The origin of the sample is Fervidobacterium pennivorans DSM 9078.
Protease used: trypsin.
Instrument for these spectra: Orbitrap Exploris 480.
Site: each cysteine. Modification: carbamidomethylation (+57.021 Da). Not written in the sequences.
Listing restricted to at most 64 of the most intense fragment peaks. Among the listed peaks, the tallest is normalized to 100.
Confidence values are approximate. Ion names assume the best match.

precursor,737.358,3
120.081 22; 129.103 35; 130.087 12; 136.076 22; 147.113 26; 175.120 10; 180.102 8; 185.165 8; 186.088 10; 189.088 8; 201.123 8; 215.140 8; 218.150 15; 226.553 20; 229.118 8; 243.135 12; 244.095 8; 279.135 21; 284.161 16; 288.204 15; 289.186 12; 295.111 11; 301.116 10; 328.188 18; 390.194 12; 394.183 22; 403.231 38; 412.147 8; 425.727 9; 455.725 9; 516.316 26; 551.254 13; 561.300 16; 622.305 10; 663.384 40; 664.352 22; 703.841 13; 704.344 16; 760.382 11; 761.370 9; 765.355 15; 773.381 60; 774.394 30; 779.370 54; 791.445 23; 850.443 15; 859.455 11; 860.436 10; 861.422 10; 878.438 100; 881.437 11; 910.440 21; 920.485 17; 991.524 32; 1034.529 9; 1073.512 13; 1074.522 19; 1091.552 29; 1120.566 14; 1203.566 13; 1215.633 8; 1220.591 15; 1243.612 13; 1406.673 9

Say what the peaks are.
* 175.120 = y1 +R
* 288.204 = y2 +I
* 561.300 = y5 +SGE
* 773.381 = y7 +PD
* 910.440 = y8 +H
* 455.725 = y8^2
* 1073.512 = y9 +Y
* 1243.612 = y11 +GL
* 622.305 = y11^2
* 1406.673 = y12 +Y
* 703.841 = y12^2
* 760.382 = y13^2 +L
* 881.437 = y15^2 +NQ
* 189.088 = b2 +ST
* 284.161 = b3-H2O
* 136.076 = Y immonium
* 704.344 = y12^2 isotope

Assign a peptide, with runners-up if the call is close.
{"STLM[+15.9949]NQLYGLYHPDSGEIR": "99%"}
Likely co-fragmented peptide: LGEHNIDVLEGNEQFINAAK/3 at m/z 737.71, with y1 147.113, y2 218.150, y3 289.186, y4 403.231, y5 516.316, y6 663.384, b7 779.370, y7 791.445, b8 878.438, y8 920.485, b9 991.524, y9 1034.529, y10 1091.552, b10 1120.566, y11 1220.591